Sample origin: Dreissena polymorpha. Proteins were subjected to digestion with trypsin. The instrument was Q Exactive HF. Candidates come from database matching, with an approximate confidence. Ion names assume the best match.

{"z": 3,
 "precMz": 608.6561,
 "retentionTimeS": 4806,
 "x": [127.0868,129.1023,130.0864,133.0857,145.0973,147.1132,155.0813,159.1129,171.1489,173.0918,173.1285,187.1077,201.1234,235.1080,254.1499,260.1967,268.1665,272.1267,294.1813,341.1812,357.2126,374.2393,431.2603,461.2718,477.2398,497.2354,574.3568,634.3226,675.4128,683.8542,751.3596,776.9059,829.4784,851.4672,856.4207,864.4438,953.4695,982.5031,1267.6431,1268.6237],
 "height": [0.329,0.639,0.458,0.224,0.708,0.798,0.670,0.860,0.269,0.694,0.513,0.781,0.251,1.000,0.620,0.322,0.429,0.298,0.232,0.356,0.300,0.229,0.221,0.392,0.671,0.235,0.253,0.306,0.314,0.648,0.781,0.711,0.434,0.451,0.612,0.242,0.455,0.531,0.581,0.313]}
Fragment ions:
  147.1132 y1 +K
  260.1967 y2 +L
  374.2393 y3 +N
  461.2718 y4 +S
  574.3568 y5 +L
  829.4784 y8 +GPT
  1267.6431 y12
  634.3226 y12++
  683.8542 y13++ +V
  776.9059 y15++ +SV
  173.0918 b2 +AT
  751.3596 b8
  864.4438 b9 +I
  129.1023 y1-H2O
  130.0864 y1-NH3
  357.2126 y3-NH3
  155.0813 b2-H2O
  254.1499 b3-H2O
  341.1812 b4-H2O
  145.0973 a2
  159.1129 internal VS-CO
  173.1285 internal TV-CO
  187.1077 internal VS
  201.1234 internal TV
Sequence: ATVSVVGDIMGPTLSNLK with a sodium ion in place of a proton (+21.982 Da); the site is not settled (90%)